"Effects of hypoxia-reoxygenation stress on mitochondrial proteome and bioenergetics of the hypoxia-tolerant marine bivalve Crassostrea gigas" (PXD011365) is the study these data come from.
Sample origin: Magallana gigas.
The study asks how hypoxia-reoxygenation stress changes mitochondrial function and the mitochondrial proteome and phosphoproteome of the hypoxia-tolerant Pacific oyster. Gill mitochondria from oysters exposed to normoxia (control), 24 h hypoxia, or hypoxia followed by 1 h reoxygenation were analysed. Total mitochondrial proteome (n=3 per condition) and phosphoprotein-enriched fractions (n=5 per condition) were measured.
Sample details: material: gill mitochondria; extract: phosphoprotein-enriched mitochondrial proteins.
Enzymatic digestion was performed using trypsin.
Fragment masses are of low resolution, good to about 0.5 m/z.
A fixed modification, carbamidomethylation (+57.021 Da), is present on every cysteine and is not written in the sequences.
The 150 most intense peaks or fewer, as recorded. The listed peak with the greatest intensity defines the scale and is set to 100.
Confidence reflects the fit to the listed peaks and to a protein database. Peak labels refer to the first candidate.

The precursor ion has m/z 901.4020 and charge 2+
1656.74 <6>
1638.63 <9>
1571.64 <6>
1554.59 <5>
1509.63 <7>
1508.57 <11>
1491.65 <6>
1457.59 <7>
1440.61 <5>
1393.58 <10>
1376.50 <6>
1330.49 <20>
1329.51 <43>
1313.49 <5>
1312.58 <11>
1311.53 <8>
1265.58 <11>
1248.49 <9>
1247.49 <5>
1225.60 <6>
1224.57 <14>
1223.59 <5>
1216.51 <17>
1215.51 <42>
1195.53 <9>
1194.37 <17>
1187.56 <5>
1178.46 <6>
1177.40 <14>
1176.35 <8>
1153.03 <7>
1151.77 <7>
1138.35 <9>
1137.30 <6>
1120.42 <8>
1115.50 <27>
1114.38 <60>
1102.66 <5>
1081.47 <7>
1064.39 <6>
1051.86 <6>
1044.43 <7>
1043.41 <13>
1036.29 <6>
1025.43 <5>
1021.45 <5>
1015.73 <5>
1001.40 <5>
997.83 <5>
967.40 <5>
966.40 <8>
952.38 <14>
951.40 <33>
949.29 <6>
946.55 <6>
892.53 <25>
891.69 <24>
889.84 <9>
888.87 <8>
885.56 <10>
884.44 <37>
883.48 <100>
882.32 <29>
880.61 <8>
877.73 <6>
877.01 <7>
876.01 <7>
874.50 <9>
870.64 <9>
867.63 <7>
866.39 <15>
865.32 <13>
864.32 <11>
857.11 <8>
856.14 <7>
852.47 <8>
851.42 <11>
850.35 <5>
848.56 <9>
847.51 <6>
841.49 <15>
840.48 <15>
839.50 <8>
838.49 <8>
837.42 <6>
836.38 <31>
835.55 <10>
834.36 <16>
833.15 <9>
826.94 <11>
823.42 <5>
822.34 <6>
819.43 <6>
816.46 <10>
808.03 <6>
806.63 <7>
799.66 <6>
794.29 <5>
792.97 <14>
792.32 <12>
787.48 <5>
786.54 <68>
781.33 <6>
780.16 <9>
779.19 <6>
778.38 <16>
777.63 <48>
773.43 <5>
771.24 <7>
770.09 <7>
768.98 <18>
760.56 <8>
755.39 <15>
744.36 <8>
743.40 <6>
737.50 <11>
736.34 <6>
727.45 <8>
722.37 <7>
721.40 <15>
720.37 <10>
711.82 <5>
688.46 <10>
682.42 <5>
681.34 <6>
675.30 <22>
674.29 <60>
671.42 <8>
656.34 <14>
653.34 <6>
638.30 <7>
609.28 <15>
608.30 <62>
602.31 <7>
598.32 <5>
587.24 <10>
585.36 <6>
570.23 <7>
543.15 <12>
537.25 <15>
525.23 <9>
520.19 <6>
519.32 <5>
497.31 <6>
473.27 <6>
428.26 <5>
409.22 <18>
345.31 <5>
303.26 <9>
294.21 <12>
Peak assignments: y2 (294.21) | y3 (409.22) | y4 (537.25) | y5 (608.30) | y6 (721.40) | y7 (836.38) | y8 (951.40) | y9 (1114.38) | y10 (1215.51) | y11 (1329.51) | y12 (1457.59) | y13 (1571.64) | y13++ (786.54) | b4 (473.27) | b5 (587.24) | b7 (851.42) | b8 (966.40) | b9 (1081.47) | b10 (1194.37) | b11 (1265.58) | b12 (1393.58) | b13 (1508.57) | y4-H2O (519.32) | y4-NH3 (520.19) | y7-NH3 (819.43) | y11-H2O (1311.53) | y11-NH3 (1312.58) | y12-NH3 (1440.61) | y13-NH3 (1554.59) | b5-NH3 (570.23) | b7-NH3 (834.36) | b8-NH3 (949.29) | b9-NH3 (1064.39) | b10-NH3 (1177.40) | b11-H2O (1247.49) | b11-NH3 (1248.49) | b12-NH3 (1376.50) | b13-NH3 (1491.65) | b14-NH3 (1638.63) | precursor-H2O++ (892.53) | y5 isotope (609.28) | y6 isotope (722.37) | b7-NH3 isotope (835.55) | y7 isotope (837.42) | b7 isotope (852.47) | y8 isotope (952.38) | b8 isotope (967.40) | y9 isotope (1115.50) | b10-NH3 isotope (1178.46) | b10 isotope (1195.53) | y10 isotope (1216.51) | y11-NH3 isotope (1313.49) | y11 isotope (1330.49) | b13 isotope (1509.63)
Plausible peptides:
- MVNQNTYDDIAQDFK: secure, 99%
Monoisotopic mass: 1800.7989 Da | Share of listed intensity explained: 44% | Cleavages seen: 12 of 14 | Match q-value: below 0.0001 | Precursor neutral mass: 1800.789 Da